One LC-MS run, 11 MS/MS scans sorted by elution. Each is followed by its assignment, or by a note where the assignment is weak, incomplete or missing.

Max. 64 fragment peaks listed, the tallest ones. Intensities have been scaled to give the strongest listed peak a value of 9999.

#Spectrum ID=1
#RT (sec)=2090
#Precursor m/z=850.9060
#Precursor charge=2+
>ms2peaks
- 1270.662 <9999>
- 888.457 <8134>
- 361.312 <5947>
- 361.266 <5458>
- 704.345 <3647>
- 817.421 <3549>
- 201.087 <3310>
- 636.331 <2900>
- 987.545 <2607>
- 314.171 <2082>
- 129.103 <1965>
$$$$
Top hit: DSNNPADVAIHEYQK
Assignment confidence: 90%
Formula: C72H109N21O27; Protein: Uncharacterized protein DDB_G0285291 (DDB_G0285291, Q54NF3)
Marked peaks:
- y5, 704.345
- y6, 817.421
- y7, 888.457
- y8, 987.545
- y11, 1270.662
- y1-18, 129.103

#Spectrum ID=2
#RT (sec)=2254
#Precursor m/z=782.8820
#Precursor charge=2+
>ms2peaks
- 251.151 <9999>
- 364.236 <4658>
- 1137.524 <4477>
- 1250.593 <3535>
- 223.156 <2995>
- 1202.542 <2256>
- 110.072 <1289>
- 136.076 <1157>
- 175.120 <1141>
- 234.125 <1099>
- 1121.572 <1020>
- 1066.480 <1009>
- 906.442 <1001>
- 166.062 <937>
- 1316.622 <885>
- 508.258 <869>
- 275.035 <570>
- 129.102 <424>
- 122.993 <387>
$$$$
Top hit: LHLAGGDLTDYM[Oxidation]SR
Assignment confidence: 60%
Marked peaks:
- y1, 175.120
- b2, 251.151
- b3, 364.236
- y10-64, 1066.480
- y11-64, 1137.524
- y12-64, 1250.593
- a2, 223.156
- immonium H, 110.072
- immonium Y, 136.076

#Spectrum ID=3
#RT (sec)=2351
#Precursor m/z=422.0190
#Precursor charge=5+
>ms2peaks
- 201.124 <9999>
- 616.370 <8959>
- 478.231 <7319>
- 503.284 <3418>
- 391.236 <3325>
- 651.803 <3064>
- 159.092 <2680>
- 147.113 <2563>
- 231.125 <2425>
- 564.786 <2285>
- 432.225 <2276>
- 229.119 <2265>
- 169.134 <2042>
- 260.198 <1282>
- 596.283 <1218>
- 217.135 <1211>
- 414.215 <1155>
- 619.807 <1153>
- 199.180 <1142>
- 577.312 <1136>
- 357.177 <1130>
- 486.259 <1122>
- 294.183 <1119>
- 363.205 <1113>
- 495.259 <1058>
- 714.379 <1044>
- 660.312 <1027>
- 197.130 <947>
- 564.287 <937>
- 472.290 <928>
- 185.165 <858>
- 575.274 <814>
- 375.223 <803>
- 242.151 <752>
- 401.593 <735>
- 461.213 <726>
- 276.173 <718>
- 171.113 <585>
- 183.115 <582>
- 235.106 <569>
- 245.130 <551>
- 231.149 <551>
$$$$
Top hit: KFSDPVIQSDM[Oxidation]KHWPFK
Assignment confidence: 99%
Formula: C98H144N24O26S; Protein: Heat shock cognate 70 kDa protein 2 (hspE-1, Q557E0)
Marked peaks:
- y1, 147.113
- y2, 294.183
- y3, 391.236
- y4, 577.312
- y5, 714.379
- y7(2+), 495.259
- y9(2+), 596.283
- y10(2+), 660.312
- b2, 276.173
- b3, 363.205
- b4, 478.231
- b5, 575.274
- y9-64(2+), 564.287
- y10-17(2+), 651.803
- immonium W, 159.092

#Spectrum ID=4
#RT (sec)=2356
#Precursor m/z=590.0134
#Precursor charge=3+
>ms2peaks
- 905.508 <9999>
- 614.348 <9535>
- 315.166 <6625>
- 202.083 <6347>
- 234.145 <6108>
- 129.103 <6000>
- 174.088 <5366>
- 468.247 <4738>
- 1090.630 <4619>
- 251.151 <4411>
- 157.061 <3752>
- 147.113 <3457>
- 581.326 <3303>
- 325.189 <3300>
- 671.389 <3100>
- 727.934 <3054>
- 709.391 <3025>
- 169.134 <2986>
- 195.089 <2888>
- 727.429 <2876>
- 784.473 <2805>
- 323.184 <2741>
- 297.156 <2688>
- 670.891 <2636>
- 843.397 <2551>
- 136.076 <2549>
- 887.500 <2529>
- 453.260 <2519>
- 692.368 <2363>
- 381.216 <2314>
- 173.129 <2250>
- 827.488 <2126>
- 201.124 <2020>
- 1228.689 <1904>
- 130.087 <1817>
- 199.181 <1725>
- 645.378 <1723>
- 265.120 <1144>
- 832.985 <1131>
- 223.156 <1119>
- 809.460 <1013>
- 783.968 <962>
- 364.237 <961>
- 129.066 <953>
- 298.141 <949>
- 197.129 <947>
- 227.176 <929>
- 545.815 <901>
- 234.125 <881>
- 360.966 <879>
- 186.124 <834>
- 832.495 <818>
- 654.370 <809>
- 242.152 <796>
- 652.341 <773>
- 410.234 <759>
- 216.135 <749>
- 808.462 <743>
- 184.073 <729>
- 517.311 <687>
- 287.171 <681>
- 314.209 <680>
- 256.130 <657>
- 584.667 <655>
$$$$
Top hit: NSLLLHGKPVQISFSK
Assignment confidence: 99%
Formula: C81H134N22O22; Protein: RRM domain-containing protein (DDB_G0275365, Q553T2)
Marked peaks:
- y1, 147.113
- y2, 234.145
- y3, 381.216
- y4, 468.247
- y5, 581.326
- y6, 709.391
- y7, 808.462
- y8, 905.508
- y8(2+), 453.260
- y9(2+), 517.311
- y10, 1090.630
- y10(2+), 545.815
- y11(2+), 614.348
- y12(2+), 670.891
- y13(2+), 727.429
- y14(2+), 783.968
- y15(2+), 827.488
- b2, 202.083
- b3, 315.166
- y1-18, 129.103
- y1-17, 130.087
- y2-18, 216.135
- y6-17, 692.368
- y8-18, 887.500
- b2-18, 184.073
- b3-18, 297.156
- b3-17, 298.141
- b4-18, 410.234
- a2, 174.088
- a3, 287.171
- int. PV-28, 169.134
- int. SL-28, 173.129
- int. GK, 186.124
- int. HG, 195.089
- int. PV, 197.129
- int. LL-28, 199.181
- int. SL, 201.124
- int. LH-28, 223.156
- int. LL, 227.176
- int. QI, 242.152
- int. LH, 251.151
- int. SLL, 314.209
- int. HGK, 323.184
- int. PVQ, 325.189
- int. LLH, 364.237
- y12(2+) isotope, 671.389
- y13(2+) isotope, 727.934

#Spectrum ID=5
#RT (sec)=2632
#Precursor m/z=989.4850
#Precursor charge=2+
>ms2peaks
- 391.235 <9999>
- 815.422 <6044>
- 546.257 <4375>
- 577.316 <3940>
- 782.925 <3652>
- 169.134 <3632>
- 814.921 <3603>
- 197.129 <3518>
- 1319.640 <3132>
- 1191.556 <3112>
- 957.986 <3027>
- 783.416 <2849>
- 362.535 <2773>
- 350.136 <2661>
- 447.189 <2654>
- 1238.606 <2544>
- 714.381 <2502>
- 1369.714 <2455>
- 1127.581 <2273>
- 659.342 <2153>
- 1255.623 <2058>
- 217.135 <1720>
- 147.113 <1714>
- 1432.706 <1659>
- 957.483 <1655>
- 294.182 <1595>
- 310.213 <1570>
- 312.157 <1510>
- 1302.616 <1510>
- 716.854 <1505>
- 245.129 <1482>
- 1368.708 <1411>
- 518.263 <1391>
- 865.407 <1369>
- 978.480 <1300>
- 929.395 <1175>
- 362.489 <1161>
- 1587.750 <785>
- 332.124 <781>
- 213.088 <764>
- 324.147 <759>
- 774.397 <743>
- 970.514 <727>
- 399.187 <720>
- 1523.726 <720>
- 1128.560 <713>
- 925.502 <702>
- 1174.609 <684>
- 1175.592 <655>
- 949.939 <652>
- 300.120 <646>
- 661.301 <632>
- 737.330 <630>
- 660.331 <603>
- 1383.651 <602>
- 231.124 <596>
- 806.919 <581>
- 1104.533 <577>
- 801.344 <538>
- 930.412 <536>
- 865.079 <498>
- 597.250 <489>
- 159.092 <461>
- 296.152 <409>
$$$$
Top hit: FSDPVIQSDM[Oxidation]KHWPFK
Assignment confidence: 99%
Formula: C92H132N22O25S; Protein: Heat shock cognate 70 kDa protein 2 (hspE-1, Q557E0)
Marked peaks:
- y1, 147.113
- y2, 294.182
- y3, 391.235
- y4, 577.316
- y5, 714.381
- y8, 1104.533
- y9, 1191.556
- y11, 1432.706
- y11(2+), 716.854
- y13(2+), 814.921
- b3, 350.136
- b4, 447.189
- b5, 546.257
- b6, 659.342
- y7-64, 925.502
- y10-64, 1255.623
- y11-64, 1368.708
- y13-64(2+), 782.925
- b3-18, 332.124
- b12-18, 1383.651
- b13-64, 1523.726
- a5, 518.263
- prec-64(2+), 957.483
- int. PV-28, 169.134
- int. PV, 197.129
- int. DP, 213.088
- int. PF-28, 217.135
- int. PF, 245.129
- int. HW-28, 296.152
- int. SDP, 300.120
- int. PVI, 310.213
- int. DPV, 312.157
- int. HW, 324.147
- int. SDPV, 399.187
- immonium W, 159.092
- y13(2+) isotope, 815.422
- prec-64(2+) isotope, 957.986

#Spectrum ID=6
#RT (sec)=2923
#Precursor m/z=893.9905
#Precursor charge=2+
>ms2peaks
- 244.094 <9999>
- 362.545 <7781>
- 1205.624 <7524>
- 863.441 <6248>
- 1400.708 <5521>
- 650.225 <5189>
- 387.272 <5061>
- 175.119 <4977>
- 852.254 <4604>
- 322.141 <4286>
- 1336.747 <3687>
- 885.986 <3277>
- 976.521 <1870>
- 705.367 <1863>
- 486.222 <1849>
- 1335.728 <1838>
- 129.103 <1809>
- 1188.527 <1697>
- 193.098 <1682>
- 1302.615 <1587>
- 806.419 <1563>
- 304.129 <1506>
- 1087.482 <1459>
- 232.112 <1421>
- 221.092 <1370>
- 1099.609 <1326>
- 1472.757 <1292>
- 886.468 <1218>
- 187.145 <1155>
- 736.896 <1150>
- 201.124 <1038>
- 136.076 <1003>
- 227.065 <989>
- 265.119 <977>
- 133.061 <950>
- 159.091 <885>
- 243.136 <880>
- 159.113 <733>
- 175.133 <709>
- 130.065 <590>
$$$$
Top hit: GYTLPRPMIANADIVR
Assignment confidence: 90%
Formula: C79H131N23O22S; Protein: Large ribosomal subunit protein uL4 (rpl4, Q54Z69)
Marked peaks:
- y1, 175.119
- y3, 387.272
- b2, 221.092
- b3, 322.141
- b13, 1400.708
- y12-17, 1335.728
- b3-18, 304.129
- a2, 193.098
- immonium Y, 136.076

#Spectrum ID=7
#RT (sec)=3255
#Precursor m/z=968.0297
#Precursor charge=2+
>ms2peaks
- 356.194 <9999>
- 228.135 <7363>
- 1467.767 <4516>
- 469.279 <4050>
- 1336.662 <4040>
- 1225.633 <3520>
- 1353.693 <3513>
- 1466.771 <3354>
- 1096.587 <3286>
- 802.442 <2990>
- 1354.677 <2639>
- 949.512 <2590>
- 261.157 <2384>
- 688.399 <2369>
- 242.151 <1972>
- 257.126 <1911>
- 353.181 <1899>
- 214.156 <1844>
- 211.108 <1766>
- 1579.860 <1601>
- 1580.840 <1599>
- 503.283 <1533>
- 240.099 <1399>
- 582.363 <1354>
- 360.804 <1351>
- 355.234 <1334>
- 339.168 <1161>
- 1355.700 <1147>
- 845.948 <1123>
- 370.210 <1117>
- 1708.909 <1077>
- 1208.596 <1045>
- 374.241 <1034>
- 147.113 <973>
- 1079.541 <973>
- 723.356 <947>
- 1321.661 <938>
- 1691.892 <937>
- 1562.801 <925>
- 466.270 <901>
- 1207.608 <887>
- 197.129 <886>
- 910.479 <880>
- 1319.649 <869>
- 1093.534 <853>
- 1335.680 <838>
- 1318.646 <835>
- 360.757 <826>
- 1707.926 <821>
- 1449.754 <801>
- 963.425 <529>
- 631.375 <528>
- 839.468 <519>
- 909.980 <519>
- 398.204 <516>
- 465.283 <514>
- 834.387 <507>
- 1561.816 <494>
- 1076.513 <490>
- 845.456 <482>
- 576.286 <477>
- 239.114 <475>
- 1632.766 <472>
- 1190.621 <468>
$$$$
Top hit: VQQLLQEFFNGKELNK
Assignment confidence: 99%
Formula: C88H139N23O26; Protein: Heat shock cognate 70 kDa protein 1 (hspB, P36415)
Marked peaks:
- y1, 147.113
- y2, 261.157
- y3, 374.241
- y4, 503.283
- y5, 631.375
- y6, 688.399
- y7, 802.442
- y8, 949.512
- y9, 1096.587
- y10, 1225.633
- y11, 1353.693
- y12, 1466.771
- y13, 1579.860
- y14, 1707.926
- b2, 228.135
- b3, 356.194
- b4, 469.279
- b5, 582.363
- b7, 839.468
- b13, 1561.816
- y9-17, 1079.541
- y10-18, 1207.608
- y10-17, 1208.596
- y11-18, 1335.680
- y11-17, 1336.662
- y12-17, 1449.754
- y13-17, 1562.801
- y14-18(2+), 845.456
- y14-17(2+), 845.948
- y15-17(2+), 909.980
- b2-17, 211.108
- b3-17, 339.168
- int. QL-28, 214.156
- int. QL, 242.151
- int. QQ, 257.126
- int. QLL, 355.234
- int. QQL, 370.210
- y15-17(2+) isotope, 910.479
- y12 isotope, 1467.767

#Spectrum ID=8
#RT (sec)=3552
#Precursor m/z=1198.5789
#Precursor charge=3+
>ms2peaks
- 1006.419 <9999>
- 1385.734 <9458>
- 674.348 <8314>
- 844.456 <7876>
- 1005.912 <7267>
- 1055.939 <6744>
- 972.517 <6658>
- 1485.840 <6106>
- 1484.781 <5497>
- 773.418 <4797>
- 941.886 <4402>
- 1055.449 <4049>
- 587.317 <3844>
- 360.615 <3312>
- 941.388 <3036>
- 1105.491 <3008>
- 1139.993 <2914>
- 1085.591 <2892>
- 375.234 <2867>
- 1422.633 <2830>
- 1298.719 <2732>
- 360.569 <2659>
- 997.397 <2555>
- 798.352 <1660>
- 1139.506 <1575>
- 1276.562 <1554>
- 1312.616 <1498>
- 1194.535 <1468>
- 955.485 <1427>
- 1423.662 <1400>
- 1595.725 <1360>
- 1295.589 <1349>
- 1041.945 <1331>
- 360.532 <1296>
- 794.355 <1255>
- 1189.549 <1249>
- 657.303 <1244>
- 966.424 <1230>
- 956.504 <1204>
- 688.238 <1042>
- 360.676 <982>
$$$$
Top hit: DGSIFHHGDNLTGAGDGDDEVVSVNLQAVSPDVTR
Assignment confidence: 90%
Formula: C150H233N45O58; Protein: cAMP-binding protein 2 (capB, P34122)
Marked peaks:
- y3, 375.234
- y5, 587.317
- y6, 674.348
- y7, 773.418
- y8, 844.456
- y9, 972.517
- y10, 1085.591
- y12, 1298.719
- y13, 1385.734
- y14, 1484.781
- b6, 657.303
- b7, 794.355
- b9, 966.424
- b14, 1422.633
- b19(2+), 941.388
- b20(2+), 1005.912
- b21(2+), 1055.449
- y9-17, 955.485
- b12-18, 1276.562
- b20-17(2+), 997.397
- b23-18(2+), 1139.506
- b23-17(2+), 1139.993
- b19(2+) isotope, 941.886
- b20(2+) isotope, 1006.419

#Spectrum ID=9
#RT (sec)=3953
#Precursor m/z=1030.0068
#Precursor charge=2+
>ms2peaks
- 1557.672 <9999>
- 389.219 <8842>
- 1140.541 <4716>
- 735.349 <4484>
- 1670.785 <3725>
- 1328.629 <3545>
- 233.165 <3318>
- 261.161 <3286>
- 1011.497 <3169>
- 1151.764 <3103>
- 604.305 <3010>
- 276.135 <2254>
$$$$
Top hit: IFQLNDSTEYLMSNIDR
Assignment confidence: 99%
Formula: C89H139N23O31S; Protein: Guanine nucleotide-binding protein alpha-12 subunit (gpaL, Q54VG1)
Marked peaks:
- y5, 604.305
- y6, 735.349
- y8, 1011.497
- y9, 1140.541
- y11, 1328.629
- y14, 1670.785
- b2, 261.161
- b3, 389.219
- a2, 233.165
- int. FQ, 276.135

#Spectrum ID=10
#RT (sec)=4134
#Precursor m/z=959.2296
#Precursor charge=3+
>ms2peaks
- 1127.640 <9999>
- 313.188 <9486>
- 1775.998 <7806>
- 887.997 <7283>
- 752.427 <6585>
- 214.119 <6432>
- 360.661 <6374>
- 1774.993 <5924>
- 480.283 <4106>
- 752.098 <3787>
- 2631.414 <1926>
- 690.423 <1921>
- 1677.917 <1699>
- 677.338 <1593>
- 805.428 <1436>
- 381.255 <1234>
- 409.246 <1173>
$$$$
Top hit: NVVVPLPPTLAPPAPAPIVINKPFEER
Assignment confidence: 90%
Formula: C136H219N33O35; Protein: Uridine 5'-monophosphate synthase (pyr56, P09556)
Marked peaks:
- y5, 677.338
- y6, 805.428
- y15, 1677.917
- y16, 1774.993
- y16(2+), 887.997
- y21(2+), 1127.640
- b2, 214.119
- b3, 313.188
- int. LPPT, 409.246
- int. PPTLA, 480.283
- y16 isotope, 1775.998

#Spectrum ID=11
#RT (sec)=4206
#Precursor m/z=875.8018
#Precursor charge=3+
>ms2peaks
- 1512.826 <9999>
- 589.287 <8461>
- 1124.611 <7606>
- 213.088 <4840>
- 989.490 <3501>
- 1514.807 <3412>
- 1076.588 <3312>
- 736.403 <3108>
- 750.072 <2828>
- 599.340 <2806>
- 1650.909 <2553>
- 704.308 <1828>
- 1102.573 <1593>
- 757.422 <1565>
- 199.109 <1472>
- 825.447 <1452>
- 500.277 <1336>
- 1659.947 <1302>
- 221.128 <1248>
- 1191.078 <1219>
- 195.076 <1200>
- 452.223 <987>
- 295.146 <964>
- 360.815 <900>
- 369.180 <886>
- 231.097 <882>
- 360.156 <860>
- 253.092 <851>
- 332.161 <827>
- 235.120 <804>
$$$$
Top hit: [Acetyl]-STFPTSTIVHPTVLLSVVDHYNR
Assignment confidence: 90%
Formula: C119H185N31O36; Protein: 26S proteasome non-ATPase regulatory subunit 7 (psmD7, Q54WI8)
Marked peaks:
- y3, 452.223
- y4, 589.287
- y4(2+), 295.146
- y5, 704.308
- y8, 989.490
- y9, 1102.573
- y13, 1512.826
- y14(2+), 825.447
- y20(2+), 1124.611
- b2, 231.097
- b2-18, 213.088
- b3-18, 360.156
- int. PT, 199.109
- int. HP, 235.120
- int. PTSTI, 500.277
- int. PTSTIV, 599.340

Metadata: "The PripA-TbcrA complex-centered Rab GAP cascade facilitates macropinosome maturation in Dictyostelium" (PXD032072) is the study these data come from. Sample: Dictyostelium discoideum. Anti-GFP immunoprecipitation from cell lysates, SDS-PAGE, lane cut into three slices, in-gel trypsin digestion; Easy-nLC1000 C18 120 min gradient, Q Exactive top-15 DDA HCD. Digestion of the proteins employed trypsin. Fragmentation: HCD; instrument: Q Exactive.